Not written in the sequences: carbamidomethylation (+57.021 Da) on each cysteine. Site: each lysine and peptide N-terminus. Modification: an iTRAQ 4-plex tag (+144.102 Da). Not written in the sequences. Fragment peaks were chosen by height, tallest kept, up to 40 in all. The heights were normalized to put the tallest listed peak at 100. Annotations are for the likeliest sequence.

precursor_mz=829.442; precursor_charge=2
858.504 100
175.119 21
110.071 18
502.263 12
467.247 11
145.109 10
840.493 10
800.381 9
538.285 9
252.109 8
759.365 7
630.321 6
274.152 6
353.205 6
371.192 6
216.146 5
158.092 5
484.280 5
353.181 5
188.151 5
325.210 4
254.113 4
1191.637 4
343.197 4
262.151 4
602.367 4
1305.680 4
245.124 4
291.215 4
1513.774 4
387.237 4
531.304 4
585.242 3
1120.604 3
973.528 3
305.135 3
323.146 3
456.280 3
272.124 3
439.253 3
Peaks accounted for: y1 +R 175.119 | y2 +S 262.151 | y8 858.504 | y9 +D 973.528 | y10 +F 1120.604 | y11 +A 1191.637 | y12 +N 1305.680 | b1 +A 216.146 | b2 +H 353.205 | b3 +N 467.247 | b4 +A 538.285 | b6 +FD 800.381 | y1-17 158.092 | y2-17 245.124 | y8-18 840.493 | a1 188.151 | a2 325.210 | a3 439.253 | internal-HN 252.109 | internal-PSS-18 254.113 | internal-PSS 272.124 | internal-HNA 323.146 | internal-PSSV 371.192 | internal-PSSVL 484.280 | Imm-H 110.071 | whole tag 145.109
Sequence: AHNAFDPSSVLLSR 99%
Bonds covered: 8 of 13; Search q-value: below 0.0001; From protein: Lysosomal Pro-X carboxypeptidase (Prcp, Q7TMR0); Residues: 459-472; Organism: Mus musculus; Observed mass: 1656.869 Da

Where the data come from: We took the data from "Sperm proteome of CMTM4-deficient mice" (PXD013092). In terms of species, the sample is from Mus musculus. Conditions of this sample: material: sperm; itraq mix: Cmtm4 knockout and wild type. Digestion protease: trypsin. The experiment used Q Exactive as its mass spectrometer.